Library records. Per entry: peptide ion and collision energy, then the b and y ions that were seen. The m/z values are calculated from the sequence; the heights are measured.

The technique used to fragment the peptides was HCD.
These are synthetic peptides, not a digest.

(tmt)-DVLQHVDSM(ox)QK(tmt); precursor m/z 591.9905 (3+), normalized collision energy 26
376.276,0.167 = y1;
411.737,1.000 = b5++;
461.271,0.500 = b6++;
504.334,0.167 = y2;
518.785,0.500 = b7++;
562.301,0.167 = b8++;
685.408,0.500 = b4;
738.402,0.167 = y4;
853.429,0.667 = y5

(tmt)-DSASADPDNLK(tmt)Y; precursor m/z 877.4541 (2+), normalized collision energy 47
345.197,0.890 = b1;
432.229,0.730 = b2;
503.266,0.530 = b3;
539.339,0.270 = y2;
590.298,0.600 = b4;
652.423,0.110 = y3;
661.335,0.250 = b5;
766.466,0.110 = y4;
776.362,1.000 = b6;
881.493,0.030 = y5;
978.546,0.100 = y6;
988.442,0.120 = b8;
1102.485,0.060 = b9

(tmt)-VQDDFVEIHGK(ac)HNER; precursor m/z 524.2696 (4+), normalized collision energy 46
175.119,0.360 = y1;
278.135,0.070 = y4++;
304.162,0.080 = y2;
329.239,0.900 = b1;
363.188,0.050 = y5++;
391.699,0.080 = y6++;
418.204,0.200 = y3;
457.297,0.450 = b2;
460.228,0.410 = y7++;
516.770,0.030 = y8++;
555.263,0.310 = y4;
572.324,0.420 = b3;
687.351,1.000 = b4;
725.369,0.130 = y5;
782.390,0.780 = y6;
834.419,0.080 = b5;
919.449,0.180 = y7;
1032.533,0.020 = y8